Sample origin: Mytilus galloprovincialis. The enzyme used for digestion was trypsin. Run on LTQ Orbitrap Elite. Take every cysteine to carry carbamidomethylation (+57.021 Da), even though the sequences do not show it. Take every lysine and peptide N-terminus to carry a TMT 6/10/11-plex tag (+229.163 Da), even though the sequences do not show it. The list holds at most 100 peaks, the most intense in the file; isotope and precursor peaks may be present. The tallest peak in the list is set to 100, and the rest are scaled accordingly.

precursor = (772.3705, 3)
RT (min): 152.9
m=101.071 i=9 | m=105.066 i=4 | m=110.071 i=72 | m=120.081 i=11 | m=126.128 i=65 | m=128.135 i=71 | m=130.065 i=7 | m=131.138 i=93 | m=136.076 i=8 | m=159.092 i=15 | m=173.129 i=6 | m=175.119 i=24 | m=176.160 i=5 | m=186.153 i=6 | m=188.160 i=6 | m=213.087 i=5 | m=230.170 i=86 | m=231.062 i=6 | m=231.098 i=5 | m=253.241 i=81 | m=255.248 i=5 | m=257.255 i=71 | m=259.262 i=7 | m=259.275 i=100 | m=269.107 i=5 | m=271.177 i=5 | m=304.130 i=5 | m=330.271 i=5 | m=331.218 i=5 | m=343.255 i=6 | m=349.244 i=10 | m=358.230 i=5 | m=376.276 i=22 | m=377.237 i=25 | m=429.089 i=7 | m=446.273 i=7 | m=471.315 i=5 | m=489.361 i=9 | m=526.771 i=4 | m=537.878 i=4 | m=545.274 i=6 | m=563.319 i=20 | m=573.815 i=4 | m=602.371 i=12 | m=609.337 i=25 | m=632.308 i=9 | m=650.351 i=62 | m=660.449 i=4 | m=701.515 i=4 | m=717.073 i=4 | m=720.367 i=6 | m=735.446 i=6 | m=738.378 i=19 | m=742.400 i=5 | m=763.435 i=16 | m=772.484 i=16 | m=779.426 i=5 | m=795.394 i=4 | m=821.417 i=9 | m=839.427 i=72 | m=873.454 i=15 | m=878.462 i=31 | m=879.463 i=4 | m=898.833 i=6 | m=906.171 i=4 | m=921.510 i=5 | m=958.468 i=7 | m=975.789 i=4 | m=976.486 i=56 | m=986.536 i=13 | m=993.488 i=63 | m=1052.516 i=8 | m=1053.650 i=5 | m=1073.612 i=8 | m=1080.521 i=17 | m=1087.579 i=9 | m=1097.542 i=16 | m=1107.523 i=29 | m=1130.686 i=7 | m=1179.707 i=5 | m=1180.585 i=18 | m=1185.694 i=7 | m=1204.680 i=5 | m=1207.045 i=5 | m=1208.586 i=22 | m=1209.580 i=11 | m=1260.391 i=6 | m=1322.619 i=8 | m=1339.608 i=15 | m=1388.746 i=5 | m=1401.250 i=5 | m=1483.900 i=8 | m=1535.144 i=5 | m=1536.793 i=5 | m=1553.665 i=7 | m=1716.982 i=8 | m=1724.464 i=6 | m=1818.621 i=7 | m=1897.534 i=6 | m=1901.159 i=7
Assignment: FWSIDDSQMHTEYSALR
Chance of being right: 0.99
PTMs: only the fixed ones
Theoretical neutral mass: 2314.0891 Da
Explained intensity: 61%
Bonds covered: 14 of 16
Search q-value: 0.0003
Source protein: 4-hydroxyphenylpyruvate dioxygenase (MGAL_10B086676, A0A8B6BF89)
Protein positions: 125-141
Taxon: Mytilus galloprovincialis
Neutral mass: 2314.090 Da
Ions assigned: 101.071 (imm. Q), 110.071 (imm. H), 120.081 (imm. F), 126.128 (tag reporter), 128.135 (tag reporter), 131.138 (tag reporter), 136.076 (imm. Y), 159.092 (imm. W), 175.119 (y1), 213.087 (TE-H2O internal), 230.170 (whole tag), 231.062 (DD internal), 231.098 (TE internal), 269.107 (MH internal), 271.177 (y2-NH3), 349.244 (a1), 377.237 (b1), 446.273 (y4), 563.319 (b2), 609.337 (y5), 650.351 (b3), 720.367 (y6-H2O), 738.378 (y6), 763.435 (b4), 821.417 (y7-H2O), 839.427 (y7), 878.462 (b5), 879.463 (b5 M+1), 958.468 (y8-H2O), 976.486 (y8), 993.488 (b6), 1080.521 (b7), 1107.523 (y9), 1180.585 (a8), 1208.586 (b8), 1209.580 (b8 M+1), 1322.619 (y11)